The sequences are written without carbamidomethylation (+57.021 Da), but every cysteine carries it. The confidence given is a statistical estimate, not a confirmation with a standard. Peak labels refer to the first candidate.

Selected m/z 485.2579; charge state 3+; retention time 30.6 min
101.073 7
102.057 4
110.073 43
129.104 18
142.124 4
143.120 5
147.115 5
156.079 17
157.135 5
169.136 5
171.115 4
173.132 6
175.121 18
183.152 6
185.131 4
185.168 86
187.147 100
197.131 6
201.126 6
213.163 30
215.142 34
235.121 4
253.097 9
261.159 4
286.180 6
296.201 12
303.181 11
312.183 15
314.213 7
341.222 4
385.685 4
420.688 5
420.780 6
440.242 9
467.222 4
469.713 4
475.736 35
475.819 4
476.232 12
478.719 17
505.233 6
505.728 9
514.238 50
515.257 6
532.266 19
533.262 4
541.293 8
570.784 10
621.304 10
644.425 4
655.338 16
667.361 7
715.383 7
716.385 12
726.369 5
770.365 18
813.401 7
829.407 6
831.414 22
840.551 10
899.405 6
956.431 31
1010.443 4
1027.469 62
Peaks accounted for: 175.121 [y1]; 312.183 [y2]; 440.242 [y3]; 541.293 [y4]; 655.338 [y5]; 770.365 [y6]; 385.685 [y6(2+)]; 899.405 [y7]; 956.431 [y8]; 478.719 [y8(2+)]; 1027.469 [y9]; 514.238 [y9(2+)]; 570.784 [y10(2+)]; 621.304 [y11(2+)]; 213.163 [b2]; 314.213 [b3]; 469.713 [y8-18(2+)]; 1010.443 [y9-17]; 505.233 [y9-18(2+)]; 505.728 [y9-17(2+)]; 296.201 [b3-18]; 185.168 [a2]; 157.135 [int. IA-28]; 173.132 [int. VT-28]; 185.131 [int. IA]; 187.147 [int. TI-28]; 197.131 [int. TI-18]; 201.126 [int. VT]; 215.142 [int. TI]; 286.180 [int. TIA]; 101.073 [imm Q]; 102.057 [imm E]; 110.073 [imm H]
Peptide call: IVTIAGEDNTQHR, very high
Precursor error: +13.6 ppm
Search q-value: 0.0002

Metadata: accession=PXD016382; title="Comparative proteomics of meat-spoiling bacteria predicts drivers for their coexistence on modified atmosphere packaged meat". Conditions of this sample: material: bacterial cells; medium: meat simulation medium; time: exponential growth phase. Protein cleavage by trypsin. MS2 spectra: HCD, acquired on Q Exactive HF-X.